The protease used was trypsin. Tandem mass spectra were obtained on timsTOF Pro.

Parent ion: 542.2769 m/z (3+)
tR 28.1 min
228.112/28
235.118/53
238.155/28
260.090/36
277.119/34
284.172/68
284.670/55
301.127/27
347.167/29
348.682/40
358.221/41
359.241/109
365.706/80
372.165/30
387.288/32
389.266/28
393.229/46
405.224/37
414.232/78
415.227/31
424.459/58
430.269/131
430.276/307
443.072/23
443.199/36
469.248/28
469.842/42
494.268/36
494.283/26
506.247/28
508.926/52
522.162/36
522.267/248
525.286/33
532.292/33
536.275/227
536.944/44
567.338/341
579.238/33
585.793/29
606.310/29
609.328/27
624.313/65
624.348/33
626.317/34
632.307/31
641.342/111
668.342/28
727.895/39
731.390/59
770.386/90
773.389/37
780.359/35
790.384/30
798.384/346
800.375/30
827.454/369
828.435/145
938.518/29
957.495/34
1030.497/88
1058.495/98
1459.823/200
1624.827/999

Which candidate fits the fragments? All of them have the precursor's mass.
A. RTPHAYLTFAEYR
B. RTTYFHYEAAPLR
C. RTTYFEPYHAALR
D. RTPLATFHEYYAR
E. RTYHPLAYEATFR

Final answer: C, RTTYFEPYHAALR. For the b and y ions, the match counts are 0 for A, 1 for B, 10 for C, 0 for D and 1 for E.

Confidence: high, 99%
Annotation: 277.119 FE internal, 284.172 y5^2, 359.241 y3, 365.706 y6^2, 372.165 YHA internal, 393.229 HAAL internal, 414.232 y7^2, 430.276 y4, 522.267 b4, 536.275 prec-H2O^3, 567.338 y5, 770.386 a6, 780.359 b6-H2O, 798.384 b6, 827.454 y7, 1030.497 a8, 1058.495 b8, 1624.827 prec